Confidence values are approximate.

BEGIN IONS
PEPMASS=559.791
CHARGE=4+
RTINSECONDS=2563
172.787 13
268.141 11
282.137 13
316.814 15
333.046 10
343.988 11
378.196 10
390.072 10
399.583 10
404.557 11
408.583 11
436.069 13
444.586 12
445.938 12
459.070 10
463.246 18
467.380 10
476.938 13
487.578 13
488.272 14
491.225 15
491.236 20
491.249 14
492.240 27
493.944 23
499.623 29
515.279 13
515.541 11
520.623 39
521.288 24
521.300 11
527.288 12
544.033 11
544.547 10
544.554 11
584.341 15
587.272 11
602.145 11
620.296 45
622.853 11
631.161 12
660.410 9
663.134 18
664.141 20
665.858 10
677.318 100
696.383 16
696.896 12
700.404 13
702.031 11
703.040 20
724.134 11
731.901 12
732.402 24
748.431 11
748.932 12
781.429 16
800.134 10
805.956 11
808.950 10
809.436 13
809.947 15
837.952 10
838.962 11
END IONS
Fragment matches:
b6 677.318
b5 620.296
y13+++ 520.623
y11++ 696.383
y12+++ 488.272
b4++ 282.137
y12++ 731.901
y5 587.272
y10++ 622.853
b18+++ 702.031
y14++ 808.950
First choice: RGYWGGPAFLRKLFHLGM(ox)N (90%)
Modified residues: oxidation on M18 | Molecular formula: C105H154N30O23S | Calculated mass: 2235.1524 Da | Cleavages seen: 8 of 18 | Taxon: Mus musculus | Order not shown by the fragments: R1-W4, L10-F14, H15-M18

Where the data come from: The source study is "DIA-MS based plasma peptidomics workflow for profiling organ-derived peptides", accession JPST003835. The sample was taken from Mus musculus. The peptides were not produced by a protease digestion step. Instrument = timsTOF HT.